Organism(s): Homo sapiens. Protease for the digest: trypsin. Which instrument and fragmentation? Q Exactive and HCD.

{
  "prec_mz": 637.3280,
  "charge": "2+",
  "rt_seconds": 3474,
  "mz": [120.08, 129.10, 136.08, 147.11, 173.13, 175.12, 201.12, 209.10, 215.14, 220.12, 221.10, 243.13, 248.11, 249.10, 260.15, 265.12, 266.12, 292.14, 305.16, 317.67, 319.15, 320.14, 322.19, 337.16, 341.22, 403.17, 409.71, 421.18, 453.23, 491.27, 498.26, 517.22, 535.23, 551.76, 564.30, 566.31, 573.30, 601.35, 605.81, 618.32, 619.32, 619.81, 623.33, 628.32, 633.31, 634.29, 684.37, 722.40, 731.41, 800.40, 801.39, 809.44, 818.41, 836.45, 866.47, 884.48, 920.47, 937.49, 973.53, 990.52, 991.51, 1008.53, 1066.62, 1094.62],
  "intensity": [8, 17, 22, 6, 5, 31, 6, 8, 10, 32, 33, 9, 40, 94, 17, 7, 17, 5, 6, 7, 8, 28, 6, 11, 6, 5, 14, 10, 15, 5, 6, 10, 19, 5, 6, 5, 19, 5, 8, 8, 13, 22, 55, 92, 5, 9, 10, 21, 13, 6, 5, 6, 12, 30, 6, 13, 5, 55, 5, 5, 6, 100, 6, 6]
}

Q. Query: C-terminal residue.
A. Arginine (R)

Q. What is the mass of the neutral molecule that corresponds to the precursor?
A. 1272.641 Da, which is the difference m/z − 1.00728 multiplied by 2.

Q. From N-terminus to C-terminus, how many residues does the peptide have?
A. Number of residues: 11.

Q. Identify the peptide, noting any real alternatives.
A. QHATNVGIMFR
Est. probability: 99%

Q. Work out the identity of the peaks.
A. 175.12: y1 | 322.19: y2 | 453.23: y3 | 566.31: y4 | 623.33: y5 | 722.40: y6 | 836.45: y7 | 937.49: y8 | 1008.53: y9 | 573.30: y10^2 | 266.12: b2 | 337.16: b3 | 305.16: y2-17 | 920.47: y8-17 | 990.52: y9-18 | 991.51: y9-17 | 564.30: y10-18^2 | 248.11: b2-18 | 249.10: b2-17 | 319.15: b3-18 | 320.14: b3-17 | 421.18: b4-17 | 535.23: b5-17 | 633.31: b6-18 | 634.29: b6-17 | 628.32: parent-18^2 | 209.10: int(HA) | 120.08: imm F

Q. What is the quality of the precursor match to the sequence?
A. The deviation from the calculated m/z of 637.3271 is +1.4 ppm.

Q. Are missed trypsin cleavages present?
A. No, none.

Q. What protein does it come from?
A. Fumarylacetoacetase (FAH, P16930), residues 132 to 142.

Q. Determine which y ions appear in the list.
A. y1, y2, y3, y4, y5, y6, y7, y8, y9 and y10.